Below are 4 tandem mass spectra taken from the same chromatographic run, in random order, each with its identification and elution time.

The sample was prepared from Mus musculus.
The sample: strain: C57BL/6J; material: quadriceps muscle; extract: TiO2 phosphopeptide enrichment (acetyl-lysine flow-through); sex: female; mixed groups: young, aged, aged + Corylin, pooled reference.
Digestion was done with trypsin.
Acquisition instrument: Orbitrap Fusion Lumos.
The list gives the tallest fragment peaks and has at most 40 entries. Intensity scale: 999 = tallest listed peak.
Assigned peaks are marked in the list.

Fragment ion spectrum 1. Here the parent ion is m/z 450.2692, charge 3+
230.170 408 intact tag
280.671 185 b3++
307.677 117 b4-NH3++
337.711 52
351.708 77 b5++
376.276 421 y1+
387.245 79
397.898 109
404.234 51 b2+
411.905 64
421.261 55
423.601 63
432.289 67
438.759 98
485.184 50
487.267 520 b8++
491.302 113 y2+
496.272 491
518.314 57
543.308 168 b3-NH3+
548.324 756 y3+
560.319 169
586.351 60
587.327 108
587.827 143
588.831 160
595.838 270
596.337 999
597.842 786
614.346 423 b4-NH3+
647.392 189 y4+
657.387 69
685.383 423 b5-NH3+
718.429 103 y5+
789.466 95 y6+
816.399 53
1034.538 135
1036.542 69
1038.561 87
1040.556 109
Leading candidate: (+229.16)-SSRAAVGN(+0.98)K(+229.16) 99%
RT (min): 16.2

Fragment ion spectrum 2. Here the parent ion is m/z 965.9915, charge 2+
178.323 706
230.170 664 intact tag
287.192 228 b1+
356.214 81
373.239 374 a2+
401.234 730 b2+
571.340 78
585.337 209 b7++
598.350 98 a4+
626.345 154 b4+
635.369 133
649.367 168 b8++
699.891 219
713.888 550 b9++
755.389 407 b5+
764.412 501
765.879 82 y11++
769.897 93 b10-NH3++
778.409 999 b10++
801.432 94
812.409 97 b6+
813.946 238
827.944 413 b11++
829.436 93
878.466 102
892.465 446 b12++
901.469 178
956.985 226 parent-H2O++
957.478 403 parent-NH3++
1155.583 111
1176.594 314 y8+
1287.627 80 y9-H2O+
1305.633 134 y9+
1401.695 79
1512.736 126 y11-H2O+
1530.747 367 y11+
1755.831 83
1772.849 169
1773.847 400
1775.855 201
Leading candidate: (+229.16)-GNPQEGK(+229.16)QEEVEE 99%
RT (min): 25.0

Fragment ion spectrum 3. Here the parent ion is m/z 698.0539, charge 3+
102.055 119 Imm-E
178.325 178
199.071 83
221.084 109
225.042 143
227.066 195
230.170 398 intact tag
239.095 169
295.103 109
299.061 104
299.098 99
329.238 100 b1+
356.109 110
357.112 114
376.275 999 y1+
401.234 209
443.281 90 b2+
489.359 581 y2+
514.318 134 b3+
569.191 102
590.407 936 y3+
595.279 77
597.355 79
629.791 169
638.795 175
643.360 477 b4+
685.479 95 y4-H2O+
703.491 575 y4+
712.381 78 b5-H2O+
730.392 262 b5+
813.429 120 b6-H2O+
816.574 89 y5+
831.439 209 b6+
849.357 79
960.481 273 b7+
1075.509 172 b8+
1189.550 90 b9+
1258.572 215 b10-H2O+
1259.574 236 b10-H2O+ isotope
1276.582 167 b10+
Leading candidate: (+229.16)-VNAESTEN(+0.98)NSLLTIK(+229.16) 95%
RT (min): 58.7

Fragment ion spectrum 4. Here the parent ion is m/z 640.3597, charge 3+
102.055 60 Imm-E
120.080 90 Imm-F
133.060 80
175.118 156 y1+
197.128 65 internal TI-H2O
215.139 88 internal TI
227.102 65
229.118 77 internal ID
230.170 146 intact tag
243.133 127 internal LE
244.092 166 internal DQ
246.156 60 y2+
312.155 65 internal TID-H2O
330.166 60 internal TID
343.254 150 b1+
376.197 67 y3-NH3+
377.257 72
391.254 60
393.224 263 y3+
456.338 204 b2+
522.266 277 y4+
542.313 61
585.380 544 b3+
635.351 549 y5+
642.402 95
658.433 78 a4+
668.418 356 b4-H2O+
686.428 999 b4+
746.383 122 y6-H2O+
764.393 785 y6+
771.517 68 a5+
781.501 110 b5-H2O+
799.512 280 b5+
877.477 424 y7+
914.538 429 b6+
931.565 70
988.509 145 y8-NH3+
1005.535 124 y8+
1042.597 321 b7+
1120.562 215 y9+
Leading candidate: (+229.16)-LLETIDQLQ(+0.98)LEFAR 99%
RT (min): 86.4